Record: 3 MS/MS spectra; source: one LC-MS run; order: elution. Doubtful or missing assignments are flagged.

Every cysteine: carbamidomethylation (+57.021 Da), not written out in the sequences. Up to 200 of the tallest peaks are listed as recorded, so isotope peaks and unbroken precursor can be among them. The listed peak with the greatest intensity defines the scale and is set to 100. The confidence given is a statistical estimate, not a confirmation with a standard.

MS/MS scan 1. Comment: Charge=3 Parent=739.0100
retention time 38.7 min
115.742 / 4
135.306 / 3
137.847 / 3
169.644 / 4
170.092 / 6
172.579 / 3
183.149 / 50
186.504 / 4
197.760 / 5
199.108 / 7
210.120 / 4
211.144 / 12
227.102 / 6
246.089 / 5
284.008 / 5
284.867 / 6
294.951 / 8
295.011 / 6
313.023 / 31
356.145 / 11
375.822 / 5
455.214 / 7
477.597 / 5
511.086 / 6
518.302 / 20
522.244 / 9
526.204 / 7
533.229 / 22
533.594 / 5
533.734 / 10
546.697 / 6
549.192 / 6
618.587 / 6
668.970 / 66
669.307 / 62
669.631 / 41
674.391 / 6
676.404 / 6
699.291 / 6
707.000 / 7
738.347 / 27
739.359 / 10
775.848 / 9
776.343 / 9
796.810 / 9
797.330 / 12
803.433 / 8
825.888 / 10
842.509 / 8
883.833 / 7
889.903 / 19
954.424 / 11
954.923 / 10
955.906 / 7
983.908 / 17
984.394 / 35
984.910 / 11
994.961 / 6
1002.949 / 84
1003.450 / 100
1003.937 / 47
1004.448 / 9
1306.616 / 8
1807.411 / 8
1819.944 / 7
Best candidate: PLPEEVDETSAEDEGVSQRK
Confidence: 90%
Calculated monoisotopic mass: 2214.0288 Da
Mass error: -9.3 ppm
Matched intensity: 49%
Protein match: Chloride intracellular channel protein 1 (CLIC1, O00299)
Position in protein: 147-166
Stretches of unproven order: P1-L2, E5-V6, D7-E8, T9-D13, G15-V16, S17-K20
Fragment matches:
a2 183.149
b2 211.144
internal-PEE 356.145
internal-PEEV 455.214
y4 518.302
y18^3 668.970
y18^3 13C 669.307
y6 674.391
y14^2 775.848
y7 803.433
y16^2 889.903
y17^2 954.424
y17^2 13C 954.923
y18^2 1002.949
y18^2 13C 1003.450
y12 1306.616

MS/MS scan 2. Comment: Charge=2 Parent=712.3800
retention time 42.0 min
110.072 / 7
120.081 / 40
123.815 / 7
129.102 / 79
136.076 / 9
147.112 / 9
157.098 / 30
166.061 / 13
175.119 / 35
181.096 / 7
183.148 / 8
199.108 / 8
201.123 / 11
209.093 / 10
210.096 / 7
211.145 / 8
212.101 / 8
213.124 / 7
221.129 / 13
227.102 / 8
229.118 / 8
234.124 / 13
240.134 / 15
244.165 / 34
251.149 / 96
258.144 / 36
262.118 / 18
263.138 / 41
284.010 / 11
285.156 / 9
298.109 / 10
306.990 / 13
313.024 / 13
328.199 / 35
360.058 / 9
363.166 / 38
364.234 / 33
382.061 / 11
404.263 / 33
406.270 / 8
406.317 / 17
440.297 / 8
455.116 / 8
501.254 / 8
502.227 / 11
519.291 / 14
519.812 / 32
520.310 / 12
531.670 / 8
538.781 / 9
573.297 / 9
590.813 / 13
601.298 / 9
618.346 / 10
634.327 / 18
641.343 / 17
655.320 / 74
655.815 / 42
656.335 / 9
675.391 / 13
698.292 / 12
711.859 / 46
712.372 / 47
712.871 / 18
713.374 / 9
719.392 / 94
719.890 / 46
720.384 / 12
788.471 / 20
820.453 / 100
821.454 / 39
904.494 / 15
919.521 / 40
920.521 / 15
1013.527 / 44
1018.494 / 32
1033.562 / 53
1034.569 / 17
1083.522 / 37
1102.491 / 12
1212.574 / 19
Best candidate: [+43.0058]-VTFNVTTVDTKR
Confidence: 99%
Calculated monoisotopic mass: 1422.7467 Da
Mass error: -0.9 ppm
Matched intensity: 30%
Protein match: Chloride intracellular channel protein 1 (CLIC1, O00299)
Position in protein: 39-50
Stretches of unproven order: T10-K11
Fragment matches:
Imm-F 120.081
y1 175.119
internal-TFN 363.166
y3 404.263
y4 519.291
y10^2 590.813
y5 618.346
y11^2 641.343
y6 719.392
y7 820.453
y7 13C 821.454
y8 919.521
y8 13C 920.521
y9 1033.562
y9 13C 1034.569

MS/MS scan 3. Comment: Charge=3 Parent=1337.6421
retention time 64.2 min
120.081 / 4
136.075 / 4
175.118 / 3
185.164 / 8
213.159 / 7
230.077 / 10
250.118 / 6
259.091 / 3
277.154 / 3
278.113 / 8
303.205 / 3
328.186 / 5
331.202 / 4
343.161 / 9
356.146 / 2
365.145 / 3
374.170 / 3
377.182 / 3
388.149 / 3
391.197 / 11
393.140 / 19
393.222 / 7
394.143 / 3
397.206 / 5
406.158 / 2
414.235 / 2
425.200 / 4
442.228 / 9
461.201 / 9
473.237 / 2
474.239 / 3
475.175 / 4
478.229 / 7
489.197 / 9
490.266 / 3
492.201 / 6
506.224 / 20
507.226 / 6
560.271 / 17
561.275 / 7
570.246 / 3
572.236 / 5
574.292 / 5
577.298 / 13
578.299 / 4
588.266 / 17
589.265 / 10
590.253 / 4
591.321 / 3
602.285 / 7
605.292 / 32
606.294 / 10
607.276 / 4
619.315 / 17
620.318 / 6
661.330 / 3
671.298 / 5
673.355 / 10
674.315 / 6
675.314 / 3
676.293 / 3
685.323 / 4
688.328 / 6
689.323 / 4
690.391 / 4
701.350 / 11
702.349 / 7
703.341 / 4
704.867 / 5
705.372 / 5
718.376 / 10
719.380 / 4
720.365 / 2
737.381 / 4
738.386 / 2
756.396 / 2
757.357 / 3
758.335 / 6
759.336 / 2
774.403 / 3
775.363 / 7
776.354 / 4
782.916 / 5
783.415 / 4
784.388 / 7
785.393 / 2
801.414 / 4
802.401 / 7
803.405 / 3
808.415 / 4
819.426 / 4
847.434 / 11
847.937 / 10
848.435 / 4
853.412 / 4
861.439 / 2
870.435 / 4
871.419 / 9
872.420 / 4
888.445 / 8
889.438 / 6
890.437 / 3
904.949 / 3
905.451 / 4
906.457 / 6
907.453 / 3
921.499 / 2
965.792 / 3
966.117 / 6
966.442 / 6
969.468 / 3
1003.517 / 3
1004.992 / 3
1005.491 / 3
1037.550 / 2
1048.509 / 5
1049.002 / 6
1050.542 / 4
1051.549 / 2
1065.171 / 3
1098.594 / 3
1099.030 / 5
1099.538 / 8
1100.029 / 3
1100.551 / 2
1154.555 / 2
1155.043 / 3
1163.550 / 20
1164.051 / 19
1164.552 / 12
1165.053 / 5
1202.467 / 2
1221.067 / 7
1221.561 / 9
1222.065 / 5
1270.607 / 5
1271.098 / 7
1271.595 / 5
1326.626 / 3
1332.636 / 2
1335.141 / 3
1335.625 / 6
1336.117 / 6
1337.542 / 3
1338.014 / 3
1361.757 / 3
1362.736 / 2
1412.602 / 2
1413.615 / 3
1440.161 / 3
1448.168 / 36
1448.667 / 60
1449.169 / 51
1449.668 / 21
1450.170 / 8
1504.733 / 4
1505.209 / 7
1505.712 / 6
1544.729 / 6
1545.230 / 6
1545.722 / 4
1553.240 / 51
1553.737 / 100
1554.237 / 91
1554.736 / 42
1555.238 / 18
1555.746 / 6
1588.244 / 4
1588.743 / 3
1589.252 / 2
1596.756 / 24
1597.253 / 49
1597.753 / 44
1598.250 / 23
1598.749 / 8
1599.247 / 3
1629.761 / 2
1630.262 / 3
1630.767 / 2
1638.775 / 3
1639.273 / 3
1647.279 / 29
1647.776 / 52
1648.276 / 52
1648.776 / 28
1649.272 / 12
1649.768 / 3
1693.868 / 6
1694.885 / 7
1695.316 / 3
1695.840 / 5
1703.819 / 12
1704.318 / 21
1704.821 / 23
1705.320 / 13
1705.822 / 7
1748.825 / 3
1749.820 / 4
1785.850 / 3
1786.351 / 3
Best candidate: VLDNYLTSPLPEEVDETSAEDEGVSQRKFLDGN[+0.9840]ELT
Confidence: 65%
Other contenders: VLDNYLTSPLPEEVDETSAEDEGVSQ[+0.9840]RKFLDGNELT - 25%
Protein match: Chloride intracellular channel protein 1 (CLIC1, O00299)
Position in protein: 139-174
Fragment matches (first sequence):
Imm-F 120.081
Imm-Y 136.075
a2 185.164
b2 213.159
b3 328.186
b4-17 425.200
b4 442.228
internal-PEEVD 570.246
b5-17 588.266
b5-17 13C 589.265
b5 605.292
b5 13C 606.294
y11^2 661.330
a6 690.391
b6-17 701.350
b6-17 13C 702.349
y12^2 704.867
y12^2 13C 705.372
b6 718.376
b6 13C 719.380
y14-17^2 774.403
y14^2 782.916
y14^2 13C 783.415
b7-18 801.414
b7-17 802.401
b7-17 13C 803.405
b7 819.426
y15^2 847.434
y15^2 13C 847.937
y15^2 13C2 848.435
b8-18 888.445
y16^2 904.949
y16^2 13C 905.451
b8 906.457
b8 13C 907.453
y17^2 969.468
b9 1003.517
y18^2 1004.992
y18^2 13C 1005.491
y19^2 1048.509
y19^2 13C 1049.002
b10-18 1098.594
y20^2 1099.030
y20^2 13C 1099.538
y21-18^2 1154.555
y21^2 1163.550
y21^2 13C 1164.051
y21^2 13C2 1164.552
y21^2 13C3 1165.053
y22^2 1221.067
y22^2 13C 1221.561
y22^2 13C2 1222.065
y23^2 1270.607
y23^2 13C 1271.098
y23^2 13C2 1271.595
y24-17^2 1326.626
y24^2 1335.141
y26^2 1448.168
y26^2 13C 1448.667
y26^2 13C2 1449.169
y26^2 13C3 1449.668
y27^2 1504.733
y28-17^2 1544.729
y28-17^2 13C 1545.230
y28-17^2 13C2 1545.722
y28^2 1553.240
y28^2 13C 1553.737
y28^2 13C2 1554.237
y28^2 13C3 1554.736
y29-17^2 1588.244
y29-17^2 13C 1588.743
y29-17^2 13C2 1589.252
y29^2 1596.756
y29^2 13C 1597.253
y29^2 13C2 1597.753
y29^2 13C3 1598.250
y30-17^2 1638.775
y30-17^2 13C 1639.273
y30^2 1647.279
y30^2 13C 1647.776
y30^2 13C2 1648.276
y30^2 13C3 1648.776
y15 1693.868
y15 13C 1694.885
y31-17^2 1695.316
y31^2 1703.819
y31^2 13C 1704.318
y31^2 13C2 1704.821
y31^2 13C3 1705.320

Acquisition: Sampled organism(s): Homo sapiens. For these spectra the fragmentation method was HCD.